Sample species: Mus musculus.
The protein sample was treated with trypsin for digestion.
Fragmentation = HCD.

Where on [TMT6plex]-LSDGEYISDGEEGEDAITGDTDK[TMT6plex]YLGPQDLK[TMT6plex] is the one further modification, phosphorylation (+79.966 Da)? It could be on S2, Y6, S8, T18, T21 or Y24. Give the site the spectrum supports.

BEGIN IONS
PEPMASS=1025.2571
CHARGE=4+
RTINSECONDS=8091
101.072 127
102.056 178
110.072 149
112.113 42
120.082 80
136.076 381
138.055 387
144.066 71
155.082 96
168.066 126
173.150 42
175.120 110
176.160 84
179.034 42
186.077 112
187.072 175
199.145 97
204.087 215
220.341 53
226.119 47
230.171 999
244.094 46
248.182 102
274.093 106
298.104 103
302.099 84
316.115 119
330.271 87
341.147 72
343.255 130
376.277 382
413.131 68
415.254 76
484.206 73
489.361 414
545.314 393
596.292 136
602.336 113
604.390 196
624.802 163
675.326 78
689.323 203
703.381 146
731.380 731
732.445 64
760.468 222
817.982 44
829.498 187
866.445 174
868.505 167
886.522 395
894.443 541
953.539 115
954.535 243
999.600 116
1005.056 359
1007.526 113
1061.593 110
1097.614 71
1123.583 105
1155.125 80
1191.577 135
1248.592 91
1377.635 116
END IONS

Agreement with b6 at 894.443 and b7 at 1007.526 is found for S8 but not for Y6. Agreement with b3 at 545.314, b5 at 731.380 and b6 at 894.443 is found for S8 but not for S2. A fit to y14++ at 1005.056 and y15++ at 1061.593 is obtained with S8 and not with T18. Position of the modification: S8. Written out: [TMT6plex]-LSDGEYIS[Phospho]DGEEGEDAITGDTDK[TMT6plex]YLGPQDLK[TMT6plex].

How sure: 90%
Labelled peaks: y1 at 376.277; y2 at 489.361; y3 at 604.390; y4 at 732.445; y5 at 829.498; y5++ at 415.254; y6 at 886.522; y7 at 999.600; y9++ at 760.468; y10++ at 817.982; y11++ at 868.505; y13++ at 954.535; y14++ at 1005.056; y15++ at 1061.593; b1 at 343.255; b3 at 545.314; b4 at 602.336; b5 at 731.380; b6 at 894.443; b7 at 1007.526; b9-H3PO4 at 1191.577; b10-H3PO4 at 1248.592; b11-H3PO4 at 1377.635; a5 at 703.381; a6 at 866.445; GP internal at 155.082; GE internal at 187.072; PQ internal at 226.119; QD internal at 244.094; GEE-H2O internal at 298.104; DGE internal at 302.099; GEE internal at 316.115; PQD internal at 341.147; Imm-Q at 101.072; Imm-E at 102.056; Imm-Y at 136.076; cleaved tag at 230.171